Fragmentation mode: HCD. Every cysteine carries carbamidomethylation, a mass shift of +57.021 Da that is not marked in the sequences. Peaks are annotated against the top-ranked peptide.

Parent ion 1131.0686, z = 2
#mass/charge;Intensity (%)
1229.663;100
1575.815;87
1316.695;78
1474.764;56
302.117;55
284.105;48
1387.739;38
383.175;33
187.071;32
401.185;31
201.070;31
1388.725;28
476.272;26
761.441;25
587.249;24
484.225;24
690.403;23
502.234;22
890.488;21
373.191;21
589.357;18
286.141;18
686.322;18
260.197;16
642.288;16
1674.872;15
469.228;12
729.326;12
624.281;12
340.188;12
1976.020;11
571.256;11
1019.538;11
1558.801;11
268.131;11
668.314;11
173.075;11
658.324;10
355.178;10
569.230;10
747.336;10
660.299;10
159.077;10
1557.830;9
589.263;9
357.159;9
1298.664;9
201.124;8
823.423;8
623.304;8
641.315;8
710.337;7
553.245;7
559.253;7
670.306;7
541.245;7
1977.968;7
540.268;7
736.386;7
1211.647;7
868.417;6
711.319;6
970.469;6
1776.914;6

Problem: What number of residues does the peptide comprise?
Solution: Residue count: 21.

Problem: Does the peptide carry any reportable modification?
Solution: The answer is no.

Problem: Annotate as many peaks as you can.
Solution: 260.197 = y2 +LK | 476.272 = y4 +SE | 589.357 = y5 +L | 690.403 = y6 +T | 761.441 = y7 +A | 890.488 = y8 +E | 1229.663 = y11 +PLE | 1316.695 = y12 +S | 1387.739 = y13 +A | 1474.764 = y14 +S | 1575.815 = y15 +T | 1674.872 = y16 +V | 587.249 = b5 | 686.322 = b6 +V | 1211.647 = y11-H2O | 1558.801 = y15-NH3 | 668.314 = b6-H2O | 201.124 = a2 | 559.253 = a5 | 658.324 = a6 | 159.077 = internal SA | 340.188 = internal PLE | 357.159 = internal VPC | 469.228 = internal PLEE | 540.268 = internal PLEEA | 641.315 = internal PLEEAT

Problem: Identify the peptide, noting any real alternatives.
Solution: EVPCTVTSASPLEEATLSELK
Probability correct: 0.99
Competing matches: none